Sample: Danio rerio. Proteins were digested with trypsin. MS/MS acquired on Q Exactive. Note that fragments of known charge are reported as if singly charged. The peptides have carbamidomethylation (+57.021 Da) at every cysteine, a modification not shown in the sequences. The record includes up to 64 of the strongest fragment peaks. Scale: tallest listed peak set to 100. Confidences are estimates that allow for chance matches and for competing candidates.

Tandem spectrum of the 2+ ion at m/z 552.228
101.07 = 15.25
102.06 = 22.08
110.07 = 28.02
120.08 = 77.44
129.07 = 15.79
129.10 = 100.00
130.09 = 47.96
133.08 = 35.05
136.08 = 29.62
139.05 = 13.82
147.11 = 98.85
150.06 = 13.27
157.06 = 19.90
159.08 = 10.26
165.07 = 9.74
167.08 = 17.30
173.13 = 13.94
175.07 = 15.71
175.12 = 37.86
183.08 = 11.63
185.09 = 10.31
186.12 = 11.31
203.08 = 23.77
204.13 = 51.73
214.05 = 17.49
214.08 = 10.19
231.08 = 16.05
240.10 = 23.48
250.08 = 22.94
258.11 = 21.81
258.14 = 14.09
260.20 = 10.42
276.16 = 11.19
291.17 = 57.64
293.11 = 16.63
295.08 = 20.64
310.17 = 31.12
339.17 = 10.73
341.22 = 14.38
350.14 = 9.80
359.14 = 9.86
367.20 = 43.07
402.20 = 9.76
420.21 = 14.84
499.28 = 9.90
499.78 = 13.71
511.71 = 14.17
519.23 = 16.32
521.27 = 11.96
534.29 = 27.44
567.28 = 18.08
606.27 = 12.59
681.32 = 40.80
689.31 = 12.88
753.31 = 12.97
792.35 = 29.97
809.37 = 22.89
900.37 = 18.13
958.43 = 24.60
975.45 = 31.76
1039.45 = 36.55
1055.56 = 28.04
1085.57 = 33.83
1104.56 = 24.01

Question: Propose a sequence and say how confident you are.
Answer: M[Oxidation]M[Oxidation]QNFESGK (0.99)

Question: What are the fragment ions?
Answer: 147.11 (y1), 204.13 (y2), 291.17 (y3), 420.21 (y4), 567.28 (y5), 681.32 (y6), 809.37 (y7), 295.08 (b2), 129.10 (y1-18), 130.09 (y1-17), 186.12 (y2-18), 402.20 (y4-18), 792.35 (y7-17), 231.08 (b2-64), 359.14 (b3-64), 101.07 (immonium Q), 102.06 (immonium E), 120.08 (immonium F)

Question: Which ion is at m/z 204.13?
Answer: The signal at m/z 204.13 is annotated y2: the last 2 residues (GK), charge 1+.